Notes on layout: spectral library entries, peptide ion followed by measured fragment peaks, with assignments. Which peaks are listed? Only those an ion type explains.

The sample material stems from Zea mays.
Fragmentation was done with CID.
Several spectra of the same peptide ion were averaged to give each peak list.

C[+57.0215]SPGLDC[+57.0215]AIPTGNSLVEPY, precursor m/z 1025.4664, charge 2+
182.079  3 (y1)
279.129  50 (y2)
383.183  2 (internal PGLD)
390.156  12 (y3-H2O)
408.170  23 (y3)
457.198  2 (internal PTGNS)
507.238  4 (y4)
515.220  7 (b5)
543.217  2 (internal PGLDC[+57.0215])
614.251  3 (internal PGLDC[+57.0215]A)
630.243  6 (b6)
707.348  2 (y6)
790.279  7 (b7)
861.308  18 (b8)
878.414  5 (y8)
946.398  12 (a9)
956.381  12 (b9-H2O)
974.393  100 (b9)
1058.501  3 (y10-H2O)
1059.487  5 (y10-NH3)
1076.513  79 (y10)
1172.490  4 (b11)
1189.596  3 (y11)
1642.732  3 (b16)
Confidence: almost certain, 99%

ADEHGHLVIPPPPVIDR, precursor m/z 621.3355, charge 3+
308.162  7 (internal GHL)
348.703  16 (y6²⁺)
380.665  21 (b7²⁺)
397.226  19 (y7²⁺)
430.201  16 (b8²⁺)
445.751  100 (y8²⁺)
461.180  4 (internal EHGH)
486.741  20 (b9²⁺)
502.294  4 (y4)
599.346  24 (y5)
619.247  4 (a6)
647.252  8 (b6)
696.397  67 (y6)
760.325  29 (b7)
793.444  75 (y7)
841.381  9 (b8-H2O)
859.391  38 (b8)
890.497  72 (y8)
944.472  4 (a9)
954.469  8 (b9-H2O)
972.476  64 (b9)
1003.573  7 (y9)
Confidence: almost certain, 99%